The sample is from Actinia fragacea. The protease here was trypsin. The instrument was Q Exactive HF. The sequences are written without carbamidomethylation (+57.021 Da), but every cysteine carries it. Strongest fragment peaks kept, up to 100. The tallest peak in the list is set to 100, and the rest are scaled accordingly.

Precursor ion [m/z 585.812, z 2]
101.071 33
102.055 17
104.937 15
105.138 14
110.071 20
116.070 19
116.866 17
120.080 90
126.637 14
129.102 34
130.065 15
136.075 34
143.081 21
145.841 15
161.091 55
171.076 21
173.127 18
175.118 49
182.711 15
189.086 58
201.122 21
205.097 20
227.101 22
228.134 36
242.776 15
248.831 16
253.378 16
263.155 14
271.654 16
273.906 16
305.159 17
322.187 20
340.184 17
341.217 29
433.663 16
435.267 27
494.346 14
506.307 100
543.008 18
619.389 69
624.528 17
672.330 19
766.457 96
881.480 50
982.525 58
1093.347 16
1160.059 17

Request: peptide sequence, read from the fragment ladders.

From precursor m/z 585.812 and charge 2+, the neutral mass comes to 1169.609 Da.

From the C-terminus, the y series, with water plus one proton (19.018) as its origin:
y1 175.118: +156.100 = R
y2 322.187: +147.069 = F
y3 435.267: +113.080 = L/I
y4 506.307: +71.040 = A
y5 619.389: +113.082 = L/I
y6 766.457: +147.068 = F
y7 881.480: +115.023 = D
y8 982.525: +101.045 = T
Subtracting the last y ion from MH+: 188.09 = possibly S + T

That gives <gap 188.09>TDFLALFR; these steps do not settle the rest. Each L may be isoleucine.

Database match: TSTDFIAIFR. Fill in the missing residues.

TS weighs 188.080, for the gap of 188.09.
The peptide's calculated mass is 1169.608 Da.

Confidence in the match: 99%
Annotated peaks: {"y4": 506.307, "y6": 766.457, "imm. F": 120.080, "y5": 619.389, "b2": 189.086, "y8": 982.525, "a2": 161.091, "y7": 881.480, "y1": 175.118, "y3": 435.267, "b2-H2O": 171.076, "y2": 322.187, "y2-NH3": 305.159}